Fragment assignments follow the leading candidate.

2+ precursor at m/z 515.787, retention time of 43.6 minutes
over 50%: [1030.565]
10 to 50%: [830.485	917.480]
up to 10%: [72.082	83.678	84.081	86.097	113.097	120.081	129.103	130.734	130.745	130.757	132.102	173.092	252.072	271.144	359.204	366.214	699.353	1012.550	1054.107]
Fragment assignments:
y1: 132.10
y7: 830.49
b6: 699.35
a2: 173.09
parent: 1030.57
immonium L/I: 86.10
Best hit: AEERGRLSL
Conf.: very likely, 90%
Mods: none
Elemental formula: C42H75N15O15
Calculated monoisotopic mass: 1029.5567 Da
Explained intensity: 66%
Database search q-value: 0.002
Protein's organism: Homo sapiens

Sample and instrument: This one is from Homo sapiens. Proteogenomic study of the MHC class I immunopeptidome of primary non-small cell lung cancer tumors, using sample-specific RNA-seq databases to identify MHC I-associated peptides and classify them as mutated or unmutated tumor antigens. All runs are tumor samples from individual patients, some injected twice, with no treatment or control groups. Recorded for this sample: material: lung tumor tissue; clinical group: non-small cell lung carcinoma; extract: MHC class I immunoprecipitation (W6/32), eluted peptides. Protease: none. The instrument was orbitrap.